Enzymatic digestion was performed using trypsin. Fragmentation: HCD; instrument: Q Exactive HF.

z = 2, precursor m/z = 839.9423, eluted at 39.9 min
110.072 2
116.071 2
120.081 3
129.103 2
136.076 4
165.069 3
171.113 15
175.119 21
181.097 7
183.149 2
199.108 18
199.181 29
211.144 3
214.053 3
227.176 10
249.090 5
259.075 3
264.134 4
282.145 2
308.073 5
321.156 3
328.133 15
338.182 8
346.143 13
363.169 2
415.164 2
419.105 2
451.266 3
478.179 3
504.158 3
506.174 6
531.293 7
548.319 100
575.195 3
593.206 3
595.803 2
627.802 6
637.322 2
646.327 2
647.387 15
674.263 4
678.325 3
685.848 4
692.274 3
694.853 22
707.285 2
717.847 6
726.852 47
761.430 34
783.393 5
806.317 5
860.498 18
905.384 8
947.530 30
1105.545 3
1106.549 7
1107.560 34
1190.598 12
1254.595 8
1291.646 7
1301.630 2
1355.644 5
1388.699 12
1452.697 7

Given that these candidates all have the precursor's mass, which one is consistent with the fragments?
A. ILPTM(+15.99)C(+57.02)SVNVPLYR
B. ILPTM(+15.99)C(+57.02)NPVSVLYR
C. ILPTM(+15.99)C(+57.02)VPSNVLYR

Select A (ILPTM(+15.99)C(+57.02)SVNVPLYR). The matched b and y ions number 17 for A, 13 for B and 13 for C.

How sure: very high, 99%
Labelled peaks:
y4 548.319
y12²⁺ 726.852
y6 761.430
y9 1107.560
y8 947.530
a2 199.181
y12-CH4SO²⁺ 694.853
y1 175.119
y7 860.498
int. PT 199.108
int. PT-CO 171.113
int. PTM(+15.99)-H2O 328.133
y5 647.387
int. PTM(+15.99) 346.143
y12-CH4SO 1388.699
y10-CH4SO 1190.598
b2 227.176
y2 338.182
y10 1254.595
y12 1452.697
int. PT-H2O 181.097
y11-CH4SO 1291.646
y4-NH3 531.293
y10²⁺ 627.802
int. PTM(+15.99)C(+57.02) 506.174
y12-H2O²⁺ 717.847
int. TM(+15.99) 249.090
y11 1355.644
int. M(+15.99)C(+57.02) 308.073
y13²⁺ 783.393
Imm-Y 136.076
int. PTM(+15.99)C(+57.02)S 593.206
y3 451.266
y11²⁺ 678.325
int. PTM(+15.99)C(+57.02)SV 692.274
y2-NH3 321.156
int. LP 211.144
int. LP-CO 183.149
y10-CH4SO²⁺ 595.803
y11-CH4SO²⁺ 646.327